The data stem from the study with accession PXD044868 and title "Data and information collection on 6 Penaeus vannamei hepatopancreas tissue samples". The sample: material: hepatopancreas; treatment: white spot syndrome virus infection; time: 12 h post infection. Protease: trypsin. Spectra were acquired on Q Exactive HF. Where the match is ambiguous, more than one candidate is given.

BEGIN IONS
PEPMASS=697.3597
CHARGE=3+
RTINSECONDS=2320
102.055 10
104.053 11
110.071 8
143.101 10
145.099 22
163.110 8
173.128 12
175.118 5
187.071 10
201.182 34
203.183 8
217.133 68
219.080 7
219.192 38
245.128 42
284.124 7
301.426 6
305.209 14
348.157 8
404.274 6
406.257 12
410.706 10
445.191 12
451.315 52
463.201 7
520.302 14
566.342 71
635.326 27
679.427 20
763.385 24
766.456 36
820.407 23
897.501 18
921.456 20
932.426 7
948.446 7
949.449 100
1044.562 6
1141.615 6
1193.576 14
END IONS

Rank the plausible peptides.
(+304.21)-TNDQGEPFMSIDK(+304.21), 99%

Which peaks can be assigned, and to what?
451.315  y1
566.342  y2
679.427  y3
766.456  y4
897.501  y5
1044.562  y6
1141.615  y7
406.257  b1
520.302  b2
635.326  b3
763.385  b4
820.407  b5
949.449  b6
1193.576  b8
932.426  b6-17
921.456  a6
187.071  int(GE)
217.133  int(PF-28)
219.080  int(MS)
245.128  int(PF)
284.124  int(GEP)
463.201  int(PFMS)
102.055  imm E
104.053  imm M
305.209  cleaved tag

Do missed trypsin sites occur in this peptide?
There are none.